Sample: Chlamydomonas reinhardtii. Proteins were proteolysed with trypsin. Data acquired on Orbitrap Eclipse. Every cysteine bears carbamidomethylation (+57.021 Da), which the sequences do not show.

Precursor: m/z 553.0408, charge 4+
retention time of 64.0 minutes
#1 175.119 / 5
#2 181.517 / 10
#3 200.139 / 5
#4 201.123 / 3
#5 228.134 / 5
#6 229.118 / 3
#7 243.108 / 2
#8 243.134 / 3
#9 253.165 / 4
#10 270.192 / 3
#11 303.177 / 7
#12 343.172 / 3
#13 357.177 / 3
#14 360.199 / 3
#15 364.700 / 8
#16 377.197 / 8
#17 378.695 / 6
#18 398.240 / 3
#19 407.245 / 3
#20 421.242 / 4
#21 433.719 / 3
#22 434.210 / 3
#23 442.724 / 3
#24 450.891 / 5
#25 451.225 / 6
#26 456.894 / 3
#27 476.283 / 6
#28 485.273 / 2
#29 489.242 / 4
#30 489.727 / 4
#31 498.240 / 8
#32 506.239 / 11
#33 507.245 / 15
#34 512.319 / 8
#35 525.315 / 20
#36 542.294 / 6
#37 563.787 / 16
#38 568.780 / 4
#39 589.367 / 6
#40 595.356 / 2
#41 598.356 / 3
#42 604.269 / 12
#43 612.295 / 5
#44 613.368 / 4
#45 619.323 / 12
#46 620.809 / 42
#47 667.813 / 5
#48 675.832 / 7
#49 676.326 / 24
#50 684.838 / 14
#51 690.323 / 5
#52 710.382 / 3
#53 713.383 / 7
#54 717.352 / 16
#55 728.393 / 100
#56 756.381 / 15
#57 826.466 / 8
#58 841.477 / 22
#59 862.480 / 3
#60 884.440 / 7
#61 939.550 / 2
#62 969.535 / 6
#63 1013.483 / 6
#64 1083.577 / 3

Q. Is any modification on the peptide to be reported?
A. Negative.

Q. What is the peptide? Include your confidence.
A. IRLETDIQNLEQHLEAMR
Probability: 99%

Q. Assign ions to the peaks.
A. 175.119 y1, 200.139 int NL-CO, 228.134 int NL, 243.108 int QN, 243.134 int LE, 253.165 b2-NH3, 270.192 b2, 357.177 int DIQ, 364.700 b6++, 377.197 y3, 378.695 y6++, 421.242 b7++, 433.719 y7-H2O++, 434.210 y7-NH3++, 442.724 y7++, 456.894 y11+++, 485.273 b8++, 498.240 y8-H2O++, 506.239 y4, 507.245 y8++, 512.319 b4, 542.294 b9++, 563.787 y9++, 595.356 b5-H2O, 612.295 y10-NH3++, 613.368 b5, 619.323 y5, 620.809 y10++, 675.832 y11-H2O++, 676.326 y11-NH3++, 684.838 y11++, 710.382 b6-H2O, 728.393 b6, 756.381 y6, 841.477 b7, 884.440 y7, 969.535 b8, 1013.483 y8, 1083.577 b9
Probable second peptide in the scan: DIKLENILLDADQR, 3+, precursor 552.64. Ions: 229.118 b2, 303.177 y2, 489.242 y4, 604.269 y5, 713.383 b6, 717.352 y6, 826.466 b7, 939.550 b8